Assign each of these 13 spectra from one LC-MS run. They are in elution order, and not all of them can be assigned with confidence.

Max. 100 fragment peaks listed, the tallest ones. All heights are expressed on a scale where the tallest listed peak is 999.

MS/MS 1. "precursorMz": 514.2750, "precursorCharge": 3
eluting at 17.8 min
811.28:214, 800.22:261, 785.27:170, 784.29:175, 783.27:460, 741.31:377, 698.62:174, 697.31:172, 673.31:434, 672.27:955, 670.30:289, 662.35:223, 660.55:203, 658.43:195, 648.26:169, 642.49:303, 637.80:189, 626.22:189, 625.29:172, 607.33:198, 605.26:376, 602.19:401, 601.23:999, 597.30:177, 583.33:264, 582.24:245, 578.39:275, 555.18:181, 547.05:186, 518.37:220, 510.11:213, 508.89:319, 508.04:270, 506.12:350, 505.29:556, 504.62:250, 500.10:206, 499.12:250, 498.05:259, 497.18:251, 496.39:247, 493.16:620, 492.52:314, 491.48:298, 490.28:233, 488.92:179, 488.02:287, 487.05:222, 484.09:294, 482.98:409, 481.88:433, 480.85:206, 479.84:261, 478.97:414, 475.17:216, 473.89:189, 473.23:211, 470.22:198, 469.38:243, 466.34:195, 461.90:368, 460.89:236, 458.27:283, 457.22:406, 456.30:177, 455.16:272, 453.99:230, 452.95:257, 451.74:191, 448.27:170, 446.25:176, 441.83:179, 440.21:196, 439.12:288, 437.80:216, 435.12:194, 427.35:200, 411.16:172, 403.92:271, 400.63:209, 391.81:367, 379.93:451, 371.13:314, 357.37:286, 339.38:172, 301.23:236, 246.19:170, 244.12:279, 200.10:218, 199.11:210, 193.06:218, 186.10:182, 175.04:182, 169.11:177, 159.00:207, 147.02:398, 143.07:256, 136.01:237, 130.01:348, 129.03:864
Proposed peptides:
1) [+57.0215]-SGGKPVSAQASGPNVK | tentative
2) SGGK[+57.0215]PVSAQASGPNVK | doubtful
These differ only in where the modification sits.
Interpreted peaks under the best match:
y1-H2O	129.03
y1	147.02
y2	246.19
b8^2	371.13
y8^2	400.63
b9^2	435.12
y4	457.22
y5-NH3	497.18
y6	601.23
y6 M+1	602.19
b14^2	648.26
b7 or y14^2	670.30
y7	672.27
y7 M+1	673.31
b8	741.31

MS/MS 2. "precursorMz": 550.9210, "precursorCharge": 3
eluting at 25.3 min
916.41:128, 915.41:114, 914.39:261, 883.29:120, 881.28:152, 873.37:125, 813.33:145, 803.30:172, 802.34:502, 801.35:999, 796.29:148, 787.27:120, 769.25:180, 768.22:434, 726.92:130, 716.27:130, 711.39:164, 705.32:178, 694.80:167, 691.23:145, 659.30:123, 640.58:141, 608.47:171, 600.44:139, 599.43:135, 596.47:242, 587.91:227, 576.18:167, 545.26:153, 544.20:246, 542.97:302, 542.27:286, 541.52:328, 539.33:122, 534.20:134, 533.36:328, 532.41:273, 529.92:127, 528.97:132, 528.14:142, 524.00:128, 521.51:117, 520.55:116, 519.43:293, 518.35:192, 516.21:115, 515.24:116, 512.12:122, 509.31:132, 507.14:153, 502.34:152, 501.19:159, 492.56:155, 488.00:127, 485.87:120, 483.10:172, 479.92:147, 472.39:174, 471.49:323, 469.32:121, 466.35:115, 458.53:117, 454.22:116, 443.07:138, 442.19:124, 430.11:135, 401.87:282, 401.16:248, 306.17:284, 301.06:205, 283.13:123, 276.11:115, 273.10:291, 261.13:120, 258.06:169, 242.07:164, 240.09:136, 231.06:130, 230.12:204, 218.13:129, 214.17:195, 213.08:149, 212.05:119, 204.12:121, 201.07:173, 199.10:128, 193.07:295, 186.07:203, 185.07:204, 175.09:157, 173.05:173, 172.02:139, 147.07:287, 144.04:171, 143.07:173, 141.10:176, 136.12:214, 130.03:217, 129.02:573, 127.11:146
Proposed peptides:
1) DNTEQM[+15.9949]NPPKFE[+57.0215]K | doubtful
2) DNTEQM[+15.9949]NPPK[+57.0215]FEK | doubtful
These differ only in where the modification sits.
Interpreted peaks under the best match:
y1-H2O	129.02
y1	147.07
b2	230.12
y6^2	401.87
y8^2	532.41
y9^2	596.47
y5	705.32
y11^2	711.39
y12^2	768.22
y7	916.41

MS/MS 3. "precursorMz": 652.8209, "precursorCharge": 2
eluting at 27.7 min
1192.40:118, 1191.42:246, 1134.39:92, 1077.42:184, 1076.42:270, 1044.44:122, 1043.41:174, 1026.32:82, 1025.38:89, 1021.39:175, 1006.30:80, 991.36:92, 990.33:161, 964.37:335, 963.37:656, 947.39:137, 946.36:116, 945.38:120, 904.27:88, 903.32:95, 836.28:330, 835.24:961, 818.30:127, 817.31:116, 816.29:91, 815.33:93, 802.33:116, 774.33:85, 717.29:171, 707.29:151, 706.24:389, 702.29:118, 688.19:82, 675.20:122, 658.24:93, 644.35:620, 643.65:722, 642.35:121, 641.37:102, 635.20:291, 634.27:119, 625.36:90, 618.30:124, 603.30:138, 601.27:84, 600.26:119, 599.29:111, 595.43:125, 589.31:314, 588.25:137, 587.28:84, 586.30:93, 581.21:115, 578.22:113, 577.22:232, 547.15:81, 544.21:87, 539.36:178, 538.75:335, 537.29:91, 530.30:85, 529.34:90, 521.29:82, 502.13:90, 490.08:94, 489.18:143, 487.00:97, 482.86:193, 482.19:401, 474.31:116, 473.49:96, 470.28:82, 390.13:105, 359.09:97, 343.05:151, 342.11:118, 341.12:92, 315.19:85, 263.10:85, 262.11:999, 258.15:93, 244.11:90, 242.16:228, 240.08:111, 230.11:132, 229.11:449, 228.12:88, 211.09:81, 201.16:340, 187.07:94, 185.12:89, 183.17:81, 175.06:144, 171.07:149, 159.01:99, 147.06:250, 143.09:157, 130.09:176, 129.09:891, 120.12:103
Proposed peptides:
1) IGGSSE[+57.0215]VEVNEK | leaning
Interpreted peaks:
y1-H2O	129.09
a2	143.09
y1	147.06
b2	171.07
b3	228.12
b4	315.19
y3	390.13
y4	489.18
y9^2	539.36
b6	588.25
y5-H2O	600.26
y5	618.30
prec-H2O^2	643.65
y6	717.29
y7	903.32
y8	990.33
y8 M+1	991.36
y10	1134.39
y11	1191.42
y11 M+1	1192.40

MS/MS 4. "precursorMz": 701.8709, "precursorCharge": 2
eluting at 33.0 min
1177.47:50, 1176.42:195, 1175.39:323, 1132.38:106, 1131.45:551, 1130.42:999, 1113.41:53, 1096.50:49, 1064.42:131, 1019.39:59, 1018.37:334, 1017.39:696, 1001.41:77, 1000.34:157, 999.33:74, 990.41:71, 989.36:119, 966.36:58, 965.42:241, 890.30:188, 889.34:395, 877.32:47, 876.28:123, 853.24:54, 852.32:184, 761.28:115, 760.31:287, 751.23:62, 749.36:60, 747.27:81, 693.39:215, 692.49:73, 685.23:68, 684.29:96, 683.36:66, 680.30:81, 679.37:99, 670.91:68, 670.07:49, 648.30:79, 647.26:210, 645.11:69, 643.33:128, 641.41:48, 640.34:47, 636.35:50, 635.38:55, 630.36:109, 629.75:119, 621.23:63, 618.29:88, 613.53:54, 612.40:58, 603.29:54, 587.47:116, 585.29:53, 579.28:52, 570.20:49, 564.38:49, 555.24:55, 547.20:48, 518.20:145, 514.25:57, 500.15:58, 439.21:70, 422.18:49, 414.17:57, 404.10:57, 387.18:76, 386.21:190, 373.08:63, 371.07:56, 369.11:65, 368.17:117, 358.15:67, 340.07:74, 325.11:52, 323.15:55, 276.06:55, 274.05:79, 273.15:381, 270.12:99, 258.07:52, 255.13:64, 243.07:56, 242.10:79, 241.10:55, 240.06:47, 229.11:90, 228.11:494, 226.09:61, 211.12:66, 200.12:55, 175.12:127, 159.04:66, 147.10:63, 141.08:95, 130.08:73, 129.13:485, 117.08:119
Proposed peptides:
1) [+57.0215]-SKLQELENQTR | leaning
Interpreted peaks:
a1	117.08
y1	175.12
b2-H2O	255.13
y2-H2O	258.07
b2	273.15
y2	276.06
a3	358.15
b3-H2O	368.17
b3	386.21
y3	404.10
b4	514.25
y4	518.20
y10^2	629.75
b5	643.33
y5	647.26
y5 M+1	648.30
y6	760.31
y6 M+1	761.28
y7	889.34
y7 M+1	890.30
y8-NH3	1000.34
y8-NH3 M+1	1001.41
y8	1017.39
y8 M+1	1018.37
y9	1130.42
y9 M+1	1131.45

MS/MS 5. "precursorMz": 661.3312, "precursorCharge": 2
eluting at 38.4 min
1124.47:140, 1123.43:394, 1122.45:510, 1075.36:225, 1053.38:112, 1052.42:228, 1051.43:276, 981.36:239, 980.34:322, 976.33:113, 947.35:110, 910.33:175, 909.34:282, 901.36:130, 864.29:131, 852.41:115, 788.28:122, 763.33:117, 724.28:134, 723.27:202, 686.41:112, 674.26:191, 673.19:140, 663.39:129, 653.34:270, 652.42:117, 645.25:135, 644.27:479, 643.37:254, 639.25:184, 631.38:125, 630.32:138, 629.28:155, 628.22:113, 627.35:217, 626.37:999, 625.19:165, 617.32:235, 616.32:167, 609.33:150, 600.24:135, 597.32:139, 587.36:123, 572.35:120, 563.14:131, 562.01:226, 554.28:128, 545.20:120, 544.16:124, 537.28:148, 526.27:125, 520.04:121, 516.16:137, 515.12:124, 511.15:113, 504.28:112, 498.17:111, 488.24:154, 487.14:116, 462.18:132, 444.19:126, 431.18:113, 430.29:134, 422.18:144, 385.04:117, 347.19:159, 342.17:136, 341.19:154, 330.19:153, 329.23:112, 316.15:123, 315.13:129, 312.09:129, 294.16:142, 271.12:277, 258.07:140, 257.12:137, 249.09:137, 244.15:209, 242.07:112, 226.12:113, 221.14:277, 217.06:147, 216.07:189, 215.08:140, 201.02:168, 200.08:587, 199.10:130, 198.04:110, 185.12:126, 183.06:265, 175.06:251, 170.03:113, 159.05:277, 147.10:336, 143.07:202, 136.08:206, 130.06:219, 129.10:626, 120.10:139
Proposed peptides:
1) AQAAAWE[+57.0215]DKFK | leaning
Interpreted peaks:
imm(F)	120.10
y1-H2O	129.10
y1	147.10
imm(W)	159.05
b2-NH3	183.06
b2	200.08
b3	271.12
y2	294.16
y3	422.18
y4	537.28
prec-H2O^2	652.42
y5	723.27
y6	909.34
y6 M+1	910.33
y7	980.34
y7 M+1	981.36
y8	1051.43
y8 M+1	1052.42
y9	1122.45
y9 M+1	1123.43

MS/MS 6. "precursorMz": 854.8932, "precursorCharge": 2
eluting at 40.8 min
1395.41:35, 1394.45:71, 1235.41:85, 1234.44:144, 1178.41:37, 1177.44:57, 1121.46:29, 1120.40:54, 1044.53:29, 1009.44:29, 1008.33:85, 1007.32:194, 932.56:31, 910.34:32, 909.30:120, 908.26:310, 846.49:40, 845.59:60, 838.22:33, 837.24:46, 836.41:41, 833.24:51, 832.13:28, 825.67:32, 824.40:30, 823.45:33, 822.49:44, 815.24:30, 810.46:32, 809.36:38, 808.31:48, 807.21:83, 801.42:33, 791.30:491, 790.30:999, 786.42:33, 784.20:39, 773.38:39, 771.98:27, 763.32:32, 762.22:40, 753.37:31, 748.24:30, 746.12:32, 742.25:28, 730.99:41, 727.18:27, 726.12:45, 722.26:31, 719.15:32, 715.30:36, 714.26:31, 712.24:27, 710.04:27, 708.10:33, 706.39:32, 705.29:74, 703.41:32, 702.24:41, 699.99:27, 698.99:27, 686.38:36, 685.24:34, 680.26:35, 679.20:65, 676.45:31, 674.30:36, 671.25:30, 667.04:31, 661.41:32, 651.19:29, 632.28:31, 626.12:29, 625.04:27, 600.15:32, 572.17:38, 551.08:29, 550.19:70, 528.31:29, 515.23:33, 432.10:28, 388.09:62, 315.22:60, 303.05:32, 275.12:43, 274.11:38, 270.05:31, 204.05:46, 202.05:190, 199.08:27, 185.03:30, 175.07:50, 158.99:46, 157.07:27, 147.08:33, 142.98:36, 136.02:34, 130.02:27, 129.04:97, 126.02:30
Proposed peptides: no reliable match

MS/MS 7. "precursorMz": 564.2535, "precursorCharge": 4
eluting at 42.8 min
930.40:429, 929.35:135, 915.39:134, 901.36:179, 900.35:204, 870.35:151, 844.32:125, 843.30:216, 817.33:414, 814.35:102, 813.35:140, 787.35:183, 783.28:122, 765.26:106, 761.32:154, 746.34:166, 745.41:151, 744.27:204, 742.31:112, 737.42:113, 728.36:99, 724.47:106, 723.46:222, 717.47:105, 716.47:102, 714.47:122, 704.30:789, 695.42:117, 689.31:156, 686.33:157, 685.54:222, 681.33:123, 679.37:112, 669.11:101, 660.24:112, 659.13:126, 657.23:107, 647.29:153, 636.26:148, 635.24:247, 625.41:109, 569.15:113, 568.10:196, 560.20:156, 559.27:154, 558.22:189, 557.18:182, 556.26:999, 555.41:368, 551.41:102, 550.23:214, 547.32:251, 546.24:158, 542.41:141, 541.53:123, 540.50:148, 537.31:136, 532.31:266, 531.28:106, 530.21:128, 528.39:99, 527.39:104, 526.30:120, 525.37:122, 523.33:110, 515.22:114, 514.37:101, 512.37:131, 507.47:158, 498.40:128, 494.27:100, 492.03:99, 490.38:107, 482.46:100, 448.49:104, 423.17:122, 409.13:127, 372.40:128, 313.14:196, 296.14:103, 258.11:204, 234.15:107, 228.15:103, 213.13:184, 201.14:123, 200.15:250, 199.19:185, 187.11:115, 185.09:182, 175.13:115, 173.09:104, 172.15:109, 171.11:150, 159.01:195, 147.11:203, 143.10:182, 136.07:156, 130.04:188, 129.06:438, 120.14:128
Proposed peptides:
1) [+57.0215]-EHEDIKDDIDSHQPDFEK | tentative
2) E[+57.0215]HEDIKDDIDSHQPDFEK | doubtful
These differ only in where the modification sits.
Interpreted peaks under the best match:
imm(F)	120.14
y1-H2O	129.06
y1	147.11
a1	159.01
b1	187.11
y3	423.17
b4	568.10
y5	635.24
b5	681.33
y12^2	723.46
b12^2 or y6-NH3	746.34
y13^2	787.35
y7	900.35

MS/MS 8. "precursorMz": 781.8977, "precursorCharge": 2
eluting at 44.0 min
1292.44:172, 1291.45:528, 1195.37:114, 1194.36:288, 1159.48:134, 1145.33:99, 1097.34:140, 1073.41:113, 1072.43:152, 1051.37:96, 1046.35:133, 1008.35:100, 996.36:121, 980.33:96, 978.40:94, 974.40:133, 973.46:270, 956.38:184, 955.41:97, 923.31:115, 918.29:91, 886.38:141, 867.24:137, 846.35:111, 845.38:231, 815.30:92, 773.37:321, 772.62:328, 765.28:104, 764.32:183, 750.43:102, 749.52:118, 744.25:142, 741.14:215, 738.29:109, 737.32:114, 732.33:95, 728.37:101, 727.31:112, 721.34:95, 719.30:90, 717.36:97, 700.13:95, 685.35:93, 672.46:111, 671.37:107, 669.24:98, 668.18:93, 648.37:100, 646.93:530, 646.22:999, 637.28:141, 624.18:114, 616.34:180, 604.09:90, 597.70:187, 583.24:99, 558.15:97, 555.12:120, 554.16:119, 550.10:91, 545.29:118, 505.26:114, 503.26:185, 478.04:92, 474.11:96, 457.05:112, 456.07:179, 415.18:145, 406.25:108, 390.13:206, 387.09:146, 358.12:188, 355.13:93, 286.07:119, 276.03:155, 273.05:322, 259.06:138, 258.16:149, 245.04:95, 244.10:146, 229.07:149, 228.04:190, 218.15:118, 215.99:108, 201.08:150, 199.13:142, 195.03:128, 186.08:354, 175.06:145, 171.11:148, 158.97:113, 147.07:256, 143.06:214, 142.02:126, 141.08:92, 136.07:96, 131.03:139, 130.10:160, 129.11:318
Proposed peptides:
1) QM[+15.9949]QSVQTQLLD[+57.0215]AK | fairly confident
Modifications: oxidation on M2 and carbamidomethylation on D11 | Share of listed intensity explained: 22%
Interpreted peaks:
y1-H2O	129.11
y1	147.07
y2-NH3	201.08
y2	218.15
b2	276.03
b3-NH3	387.09
y3	390.13
b4-NH3	474.11
y4	503.26
y5	616.34
y6-NH3	727.31
y6	744.25
prec-H2O^2	772.62
y7	845.38
y7 M+1	846.35
y8	973.46
y8 M+1	974.40
y9	1072.43
y9 M+1	1073.41
y10	1159.48

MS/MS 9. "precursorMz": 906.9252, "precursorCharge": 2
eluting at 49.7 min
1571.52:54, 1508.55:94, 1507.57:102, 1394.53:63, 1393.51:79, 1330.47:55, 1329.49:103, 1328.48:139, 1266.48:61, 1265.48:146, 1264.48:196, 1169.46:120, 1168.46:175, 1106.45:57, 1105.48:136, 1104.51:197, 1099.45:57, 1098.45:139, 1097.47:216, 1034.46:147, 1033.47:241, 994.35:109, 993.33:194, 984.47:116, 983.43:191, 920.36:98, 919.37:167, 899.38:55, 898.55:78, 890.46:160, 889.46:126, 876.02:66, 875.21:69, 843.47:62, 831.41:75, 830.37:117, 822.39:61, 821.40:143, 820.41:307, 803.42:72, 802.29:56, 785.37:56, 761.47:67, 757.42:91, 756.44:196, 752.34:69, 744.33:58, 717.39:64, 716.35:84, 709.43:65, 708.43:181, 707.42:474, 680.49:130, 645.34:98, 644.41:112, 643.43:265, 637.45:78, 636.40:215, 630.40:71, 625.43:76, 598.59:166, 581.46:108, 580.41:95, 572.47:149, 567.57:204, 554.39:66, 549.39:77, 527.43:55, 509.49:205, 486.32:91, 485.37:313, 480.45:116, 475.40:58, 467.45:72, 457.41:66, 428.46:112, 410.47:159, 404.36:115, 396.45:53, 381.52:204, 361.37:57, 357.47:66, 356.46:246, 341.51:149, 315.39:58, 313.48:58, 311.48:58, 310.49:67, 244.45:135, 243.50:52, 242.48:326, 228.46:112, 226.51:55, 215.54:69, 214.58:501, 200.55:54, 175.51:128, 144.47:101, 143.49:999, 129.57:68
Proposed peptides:
1) [+57.0215]-IANEC[+57.0215]ANYIASNM[+15.9949]IR | leaning
Interpreted peaks:
b2	242.48
a4	457.41
b4	485.37
b4 M+1	486.32
y5	636.40
y5 M+1	637.45
y6	707.42
y6 M+1	708.43
b6	716.35
y7-NH3	803.42
y7	820.41
y7 M+1	821.40
b7	830.37
b7 M+1	831.41
y8	983.43
y8 M+1	984.47
b8	993.33
b8 M+1	994.35
y9	1097.47
y9 M+1	1098.45
y10	1168.46
y10 M+1	1169.46
b11	1264.48
b11 M+1	1265.48
y11	1328.48
y11 M+1	1329.49
b13-H2O	1507.57
y13	1571.52

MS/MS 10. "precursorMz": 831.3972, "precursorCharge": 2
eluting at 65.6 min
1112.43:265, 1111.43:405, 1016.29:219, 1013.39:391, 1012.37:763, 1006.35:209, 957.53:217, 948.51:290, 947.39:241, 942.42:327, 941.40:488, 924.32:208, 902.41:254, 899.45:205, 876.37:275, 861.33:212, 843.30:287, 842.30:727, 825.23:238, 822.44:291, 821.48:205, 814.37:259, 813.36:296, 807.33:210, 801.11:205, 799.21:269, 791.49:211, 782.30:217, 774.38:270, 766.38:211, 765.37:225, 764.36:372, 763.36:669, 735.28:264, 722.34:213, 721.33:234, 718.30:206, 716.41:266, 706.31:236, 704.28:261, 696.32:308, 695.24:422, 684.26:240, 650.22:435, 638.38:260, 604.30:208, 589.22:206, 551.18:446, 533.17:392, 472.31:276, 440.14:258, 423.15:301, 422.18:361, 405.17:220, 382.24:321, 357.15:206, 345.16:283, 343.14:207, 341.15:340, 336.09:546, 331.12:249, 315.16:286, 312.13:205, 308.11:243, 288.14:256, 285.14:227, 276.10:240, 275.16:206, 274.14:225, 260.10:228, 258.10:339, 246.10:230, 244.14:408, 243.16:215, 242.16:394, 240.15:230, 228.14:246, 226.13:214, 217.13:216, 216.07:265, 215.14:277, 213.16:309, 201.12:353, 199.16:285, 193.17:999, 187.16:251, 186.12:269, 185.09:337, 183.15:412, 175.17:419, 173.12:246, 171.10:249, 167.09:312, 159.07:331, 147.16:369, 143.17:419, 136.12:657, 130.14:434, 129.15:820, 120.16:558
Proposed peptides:
1) [+57.0215]-YDSQVAVFGSEFQK | tentative
2) YD[+57.0215]SQVAVFGSEFQK | doubtful
These differ only in where the modification sits.
Interpreted peaks under the best match:
imm(F)	120.16
imm(Y)	136.12
y1	147.16
a1	193.17
a2	308.11
b2	336.09
y3-NH3 or b3-H2O	405.17
y3	422.18
b4-H2O	533.17
y4 or b4	551.18
y5	638.38
b5	650.22
y6	695.24
b6-NH3	704.28
b6 or y13^2	721.33
prec-H2O^2	822.44
y7	842.30
y7 M+1	843.30
y8	941.40
y8 M+1	942.42
b9-H2O	1006.35
y9	1012.37
y9 M+1	1013.39
y10 or b10	1111.43

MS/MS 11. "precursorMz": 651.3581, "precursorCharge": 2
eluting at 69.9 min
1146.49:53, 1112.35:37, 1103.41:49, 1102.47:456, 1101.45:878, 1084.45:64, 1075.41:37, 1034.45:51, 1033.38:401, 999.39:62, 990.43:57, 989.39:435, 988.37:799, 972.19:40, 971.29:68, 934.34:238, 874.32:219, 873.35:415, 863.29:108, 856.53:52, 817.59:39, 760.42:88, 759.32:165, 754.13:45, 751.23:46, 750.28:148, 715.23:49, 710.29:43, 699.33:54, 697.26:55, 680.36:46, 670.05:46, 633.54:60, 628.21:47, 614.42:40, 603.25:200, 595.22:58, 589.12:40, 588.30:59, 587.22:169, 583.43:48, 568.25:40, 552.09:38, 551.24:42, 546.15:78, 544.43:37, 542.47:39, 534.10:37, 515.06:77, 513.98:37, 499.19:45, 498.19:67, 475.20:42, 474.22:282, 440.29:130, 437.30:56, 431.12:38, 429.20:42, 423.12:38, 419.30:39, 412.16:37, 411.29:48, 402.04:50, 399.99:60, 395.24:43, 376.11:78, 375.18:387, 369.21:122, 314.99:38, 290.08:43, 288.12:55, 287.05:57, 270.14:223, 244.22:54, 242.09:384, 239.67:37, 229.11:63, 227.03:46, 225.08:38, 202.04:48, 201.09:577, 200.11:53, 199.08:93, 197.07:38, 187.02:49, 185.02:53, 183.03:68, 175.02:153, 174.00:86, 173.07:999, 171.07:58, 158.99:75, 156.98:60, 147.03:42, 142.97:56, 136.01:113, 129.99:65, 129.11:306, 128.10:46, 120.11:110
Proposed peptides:
1) SILDND[+57.0215]LVSLR | fairly confident
Modifications: carbamidomethylation on D6 | Share of listed intensity explained: 56%
Interpreted peaks:
y1-H2O	156.98
a2	173.07
y1	175.02
b2-H2O	183.03
b2	201.09
y2-H2O	270.14
y2	288.12
y3	375.18
y3 M+1	376.11
b4	429.20
y4	474.22
y4 M+1	475.20
y5	587.22
y5 M+1	588.30
b6-H2O	697.26
b6	715.23
y6	759.32
y6 M+1	760.42
y7	873.35
y7 M+1	874.32
y8	988.37
y8 M+1	989.39
y9-NH3	1084.45
y9	1101.45
y9 M+1	1102.47

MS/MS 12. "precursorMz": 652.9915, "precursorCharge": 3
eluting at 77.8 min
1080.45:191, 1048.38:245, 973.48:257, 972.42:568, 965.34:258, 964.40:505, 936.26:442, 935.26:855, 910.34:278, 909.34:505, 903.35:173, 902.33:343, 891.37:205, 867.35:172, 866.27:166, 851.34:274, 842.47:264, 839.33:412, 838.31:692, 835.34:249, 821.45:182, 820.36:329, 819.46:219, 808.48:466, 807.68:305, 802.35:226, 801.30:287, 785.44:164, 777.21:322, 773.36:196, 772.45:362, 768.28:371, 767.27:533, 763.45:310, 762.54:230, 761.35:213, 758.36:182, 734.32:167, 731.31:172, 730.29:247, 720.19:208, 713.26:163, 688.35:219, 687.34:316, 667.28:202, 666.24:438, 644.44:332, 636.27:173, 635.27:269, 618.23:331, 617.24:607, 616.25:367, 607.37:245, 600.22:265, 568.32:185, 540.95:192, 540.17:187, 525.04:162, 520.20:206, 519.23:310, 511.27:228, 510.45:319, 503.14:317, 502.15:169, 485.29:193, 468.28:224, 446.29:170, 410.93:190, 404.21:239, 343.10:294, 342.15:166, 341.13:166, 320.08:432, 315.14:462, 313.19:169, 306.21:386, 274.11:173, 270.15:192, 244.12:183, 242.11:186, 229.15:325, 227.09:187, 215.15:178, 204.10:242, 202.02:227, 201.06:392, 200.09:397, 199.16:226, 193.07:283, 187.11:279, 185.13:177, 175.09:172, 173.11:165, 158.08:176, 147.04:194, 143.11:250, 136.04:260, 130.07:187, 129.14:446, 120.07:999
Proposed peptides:
1) DGFISKD[+57.0215]DLAATFDSLGK | doubtful
2) DGFISKDD[+57.0215]LAATFDSLGK | doubtful
3) DGFISK[+57.0215]DDLAATFDSLGK | doubtful
These differ only in where the modification sits.
Interpreted peaks under the best match:
imm(F)	120.07
y1	147.04
y2	204.10
b3	320.08
y4	404.21
b8^2	468.28
b5-H2O or y5-NH3	502.15
y5	519.23
y6	666.24
y6 M+1	667.28
y7	767.27
b14^2	777.21
y15^2	819.46
b7	820.36
b7 M+1	821.45
y8	838.31
y8 M+1	839.33
y9	909.34
y9 M+1	910.34
b8	935.26
b8 M+1	936.26
b9	1048.38

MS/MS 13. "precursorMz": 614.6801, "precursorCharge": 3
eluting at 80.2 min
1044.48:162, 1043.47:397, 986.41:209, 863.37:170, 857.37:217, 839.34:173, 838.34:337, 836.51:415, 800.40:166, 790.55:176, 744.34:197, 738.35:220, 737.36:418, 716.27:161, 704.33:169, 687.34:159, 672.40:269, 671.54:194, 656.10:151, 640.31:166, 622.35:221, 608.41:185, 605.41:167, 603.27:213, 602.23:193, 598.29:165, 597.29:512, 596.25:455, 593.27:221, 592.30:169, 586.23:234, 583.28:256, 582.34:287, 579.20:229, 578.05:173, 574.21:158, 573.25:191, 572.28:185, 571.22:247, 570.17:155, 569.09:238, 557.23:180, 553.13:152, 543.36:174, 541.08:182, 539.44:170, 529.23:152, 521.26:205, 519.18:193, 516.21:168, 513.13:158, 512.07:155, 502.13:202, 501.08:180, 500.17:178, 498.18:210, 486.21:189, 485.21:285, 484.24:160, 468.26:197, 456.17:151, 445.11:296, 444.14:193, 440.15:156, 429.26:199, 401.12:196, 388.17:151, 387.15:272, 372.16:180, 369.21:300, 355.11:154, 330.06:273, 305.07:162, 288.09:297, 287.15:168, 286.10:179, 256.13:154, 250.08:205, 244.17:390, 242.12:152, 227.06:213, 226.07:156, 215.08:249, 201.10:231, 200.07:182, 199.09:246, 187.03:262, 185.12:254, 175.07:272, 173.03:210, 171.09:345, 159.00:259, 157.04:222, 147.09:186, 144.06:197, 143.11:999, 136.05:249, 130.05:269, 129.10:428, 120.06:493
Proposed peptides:
1) GLDDVVSISVLD[+57.0215]SIKPK | leaning
Interpreted peaks:
y1-H2O	129.10
a2	143.11
y1	147.09
b2	171.09
y2	244.17
b3	286.10
y3	372.16
b4	401.12
y4	485.21
b5	500.17
y11^2	622.35
y6	744.34
y15^2	836.51
y7	857.37
y9	1043.47
y9 M+1	1044.48

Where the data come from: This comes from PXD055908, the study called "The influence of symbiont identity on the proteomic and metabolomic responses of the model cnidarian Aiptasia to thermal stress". Sampled organism(s): Exaiptasia diaphana. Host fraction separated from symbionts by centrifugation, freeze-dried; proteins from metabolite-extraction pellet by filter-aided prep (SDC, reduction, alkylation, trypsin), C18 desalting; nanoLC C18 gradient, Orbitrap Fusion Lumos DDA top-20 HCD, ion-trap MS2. The peptides come from proteins digested with trypsin. Spectra from Orbitrap Fusion Lumos, fragmentation method HCD. MS2 resolution: low (0.5 m/z tolerance).